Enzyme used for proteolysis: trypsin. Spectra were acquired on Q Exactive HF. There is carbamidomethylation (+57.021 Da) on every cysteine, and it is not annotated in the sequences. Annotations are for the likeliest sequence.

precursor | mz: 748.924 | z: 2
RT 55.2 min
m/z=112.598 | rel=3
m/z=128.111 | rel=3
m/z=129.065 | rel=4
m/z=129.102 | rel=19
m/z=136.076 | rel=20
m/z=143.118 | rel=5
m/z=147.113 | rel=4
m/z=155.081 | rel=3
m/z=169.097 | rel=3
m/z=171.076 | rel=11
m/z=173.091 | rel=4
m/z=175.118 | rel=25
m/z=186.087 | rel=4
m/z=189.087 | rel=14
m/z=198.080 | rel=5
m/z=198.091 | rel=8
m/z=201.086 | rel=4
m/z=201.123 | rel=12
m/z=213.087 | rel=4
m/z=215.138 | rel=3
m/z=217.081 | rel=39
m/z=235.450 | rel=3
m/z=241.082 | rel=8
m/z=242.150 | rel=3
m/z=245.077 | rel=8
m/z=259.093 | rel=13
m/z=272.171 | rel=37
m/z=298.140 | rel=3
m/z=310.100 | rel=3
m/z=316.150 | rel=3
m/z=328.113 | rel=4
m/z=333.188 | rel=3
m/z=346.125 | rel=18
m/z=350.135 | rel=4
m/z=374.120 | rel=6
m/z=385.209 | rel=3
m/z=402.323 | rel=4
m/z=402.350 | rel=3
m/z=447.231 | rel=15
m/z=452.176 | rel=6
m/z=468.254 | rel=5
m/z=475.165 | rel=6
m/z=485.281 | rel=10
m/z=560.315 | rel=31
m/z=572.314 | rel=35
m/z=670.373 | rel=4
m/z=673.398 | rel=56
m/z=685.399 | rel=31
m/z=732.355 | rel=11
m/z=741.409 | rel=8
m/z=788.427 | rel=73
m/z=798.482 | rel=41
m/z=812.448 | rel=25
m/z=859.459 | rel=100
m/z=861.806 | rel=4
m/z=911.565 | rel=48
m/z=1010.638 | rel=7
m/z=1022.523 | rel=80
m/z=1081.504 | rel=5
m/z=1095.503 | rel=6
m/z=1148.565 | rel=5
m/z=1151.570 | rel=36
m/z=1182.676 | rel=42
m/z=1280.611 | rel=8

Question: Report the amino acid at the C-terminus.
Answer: Arginine (R).

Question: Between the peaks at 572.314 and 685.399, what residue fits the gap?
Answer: Here the gap is 113.085, a match for leucine or isoleucine (L/I) with its residue mass of 113.084.

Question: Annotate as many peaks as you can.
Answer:
y1+	175.12
y5+	485.28
y6+	572.31
y7+	685.40
y8+	798.48
y9+	911.57
y10+	1010.64
y12+	1182.68
b8+	812.45
y5-NH3+	468.25
b2-H2O+	169.10
b3-NH3+	298.14
internal GDVL	385.21

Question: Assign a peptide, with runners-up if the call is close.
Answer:
  VSQGDVLLISPGGVR, confident
Likely interfering peptide: TDEEYADLLNSAR, 2+, precursor 748.84. Ions: b2+ 217.08, y3+ 333.19, b3+ 346.13, y4+ 447.23, b4+ 475.17, y5+ 560.32, y6+ 673.40, y7+ 788.43, y8+ 859.46, y9+ 1022.52, y10+ 1151.57, y11+ 1280.61